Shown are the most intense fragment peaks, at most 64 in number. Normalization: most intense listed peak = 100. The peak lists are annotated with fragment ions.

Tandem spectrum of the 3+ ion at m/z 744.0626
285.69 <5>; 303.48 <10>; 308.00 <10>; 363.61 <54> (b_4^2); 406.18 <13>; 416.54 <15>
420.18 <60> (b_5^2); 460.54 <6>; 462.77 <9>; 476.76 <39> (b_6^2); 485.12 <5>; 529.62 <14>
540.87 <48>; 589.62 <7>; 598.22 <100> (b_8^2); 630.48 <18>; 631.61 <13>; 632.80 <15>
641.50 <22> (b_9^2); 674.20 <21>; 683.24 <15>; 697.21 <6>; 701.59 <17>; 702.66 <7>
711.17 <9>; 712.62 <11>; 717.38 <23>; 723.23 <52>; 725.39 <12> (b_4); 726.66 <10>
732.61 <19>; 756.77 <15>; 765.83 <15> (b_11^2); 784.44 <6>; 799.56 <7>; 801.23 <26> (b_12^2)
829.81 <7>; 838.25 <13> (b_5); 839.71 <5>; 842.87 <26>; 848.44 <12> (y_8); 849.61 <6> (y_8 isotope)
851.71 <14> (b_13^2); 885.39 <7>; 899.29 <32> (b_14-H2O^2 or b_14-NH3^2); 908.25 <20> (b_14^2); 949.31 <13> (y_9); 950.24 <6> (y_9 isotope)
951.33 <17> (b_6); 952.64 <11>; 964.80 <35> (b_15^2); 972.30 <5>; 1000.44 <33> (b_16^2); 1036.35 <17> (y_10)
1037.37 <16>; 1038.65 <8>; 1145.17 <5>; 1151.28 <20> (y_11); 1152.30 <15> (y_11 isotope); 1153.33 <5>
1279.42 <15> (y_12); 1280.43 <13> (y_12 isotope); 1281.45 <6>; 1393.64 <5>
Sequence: (tmt)-ETHQLLQDSTM(ox)ATLLAGR [very strong]
Monoisotopic mass: 2229.1626 Da
Precursor mass error: +1.5 ppm
Cleavages seen: 13 of 17
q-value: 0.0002
Taxon: Homo sapiens
Stretches of unproven order: E1-Q4, G17-R18

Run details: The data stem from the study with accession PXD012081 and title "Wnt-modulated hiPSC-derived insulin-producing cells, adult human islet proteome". The biological material was derived from Homo sapiens. The protein sample was treated with trypsin for digestion. The instrument was Orbitrap Fusion, and the fragmentation method was CID. MS2 resolution: low (0.5 m/z tolerance).